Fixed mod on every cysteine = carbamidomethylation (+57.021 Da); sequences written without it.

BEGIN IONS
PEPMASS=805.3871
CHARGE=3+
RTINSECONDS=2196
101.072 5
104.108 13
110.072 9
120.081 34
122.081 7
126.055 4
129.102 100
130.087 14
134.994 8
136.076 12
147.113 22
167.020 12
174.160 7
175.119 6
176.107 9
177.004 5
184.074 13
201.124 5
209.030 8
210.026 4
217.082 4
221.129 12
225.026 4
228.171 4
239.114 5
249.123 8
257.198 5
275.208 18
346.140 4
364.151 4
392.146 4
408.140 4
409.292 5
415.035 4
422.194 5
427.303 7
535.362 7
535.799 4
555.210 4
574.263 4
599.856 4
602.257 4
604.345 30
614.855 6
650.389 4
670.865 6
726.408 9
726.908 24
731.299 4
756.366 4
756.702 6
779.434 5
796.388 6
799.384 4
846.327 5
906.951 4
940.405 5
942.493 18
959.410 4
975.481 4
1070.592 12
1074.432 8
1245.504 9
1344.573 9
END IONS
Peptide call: FTDTHEDLDGNVKYEDFIKK
Certainty: 0.99
Mods: none
Formula: C108H160N26O37
Calculated monoisotopic mass: 2413.1438 Da
Intensity explained: 66%
Cleavages seen: 17 of 19
Order not shown by the fragments: G10-N11, F17-I18
Peak assignments: {"110.072": "immonium H", "120.081": "immonium F", "129.102": "y1-H2O", "130.087": "y1-NH3", "136.076": "immonium Y", "147.113": "y1", "217.082": "int TD", "221.129": "a2", "228.171": "int VK", "239.114": "int TH", "249.123": "b2", "257.198": "y2-H2O", "275.208": "y2", "346.140": "b3-H2O", "364.151": "b3", "392.146": "int EDF", "408.140": "int YED", "535.362": "y4", "535.799": "y8 2+", "555.210": "int YEDF", "574.263": "a5", "602.257": "b5", "650.389": "y5", "670.865": "y11 2+", "731.299": "b6", "756.366": "y19 3+", "756.702": "y19 3+ iso1", "779.434": "y6", "799.384": "parent-H2O 3+", "846.327": "b7", "906.951": "y15 2+", "940.405": "b16 2+", "942.493": "y7", "959.410": "b8", "975.481": "y16 2+", "1070.592": "y8", "1074.432": "b9", "1245.504": "b11", "1344.573": "b12"}

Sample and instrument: Derived from Macrostomum lignano. The sample: strain: DV1. Digestion was done with trypsin. Instrument: Q Exactive; fragmentation: HCD.